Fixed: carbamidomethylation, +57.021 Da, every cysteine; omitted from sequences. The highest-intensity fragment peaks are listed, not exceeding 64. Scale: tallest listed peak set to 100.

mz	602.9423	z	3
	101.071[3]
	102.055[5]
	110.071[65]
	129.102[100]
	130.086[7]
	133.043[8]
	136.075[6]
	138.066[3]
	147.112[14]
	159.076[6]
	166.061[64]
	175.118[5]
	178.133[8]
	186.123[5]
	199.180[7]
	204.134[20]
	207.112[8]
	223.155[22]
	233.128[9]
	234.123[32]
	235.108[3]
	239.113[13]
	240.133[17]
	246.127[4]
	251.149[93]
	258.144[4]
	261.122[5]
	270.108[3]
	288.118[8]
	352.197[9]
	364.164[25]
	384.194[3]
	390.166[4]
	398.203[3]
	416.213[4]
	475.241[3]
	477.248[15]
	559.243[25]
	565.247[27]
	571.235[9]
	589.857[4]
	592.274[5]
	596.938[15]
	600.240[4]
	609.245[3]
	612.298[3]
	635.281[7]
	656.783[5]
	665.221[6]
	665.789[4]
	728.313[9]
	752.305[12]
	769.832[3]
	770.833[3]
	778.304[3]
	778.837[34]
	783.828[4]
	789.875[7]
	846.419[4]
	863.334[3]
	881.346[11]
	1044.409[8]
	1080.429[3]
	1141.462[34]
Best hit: IHTGEKPYECDICGK (high, 90%)
Modified residues: only the fixed ones | Elemental formula: C76H119N21O26S2 | Calculated mass: 1805.8077 Da | Intensity explained: 76% | Backbone bonds with an ion: 13 of 14 | Precursor neutral mass: 1805.805 Da
Fragment ions: 129.102 (y1-H2O), 251.149 (b2), 110.071 (H immonium), 778.837 (y13++), 1141.462 (y9), 565.247 (y14+++), 364.164 (y3), 223.155 (a2), 204.134 (y2), 240.133 (int. EK-H2O), 596.938 (prec-H2O+++), 477.248 (y4), 147.112 (y1), 239.113 (int. HT), 752.305 (y6), 881.346 (y7), 352.197 (b3), 233.128 (int. PY-CO), 571.235 (y9++), 728.313 (y12++), 133.043 (C(cam) immonium), 1044.409 (y8), 288.118 (int. TGE), 130.086 (y1-NH3), 635.281 (y10++), 159.076 (int. TG), 665.221 (int. PYECD), 136.075 (Y immonium), 186.123 (y2-H2O), 102.055 (E immonium), 261.122 (int. PY), 592.274 (y5), 656.783 (b11-H2O++), 416.213 (int. TGEK), 665.789 (b11++), 390.166 (int. PYE), 258.144 (int. EK), 270.108 (int. TGE-H2O), 863.334 (y7-H2O), 769.832 (y13-H2O++), 778.304 (int. PYECDI)

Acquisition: The origin of the sample is Homo sapiens. The proteins had been digested by trypsin. Dissociation method: HCD.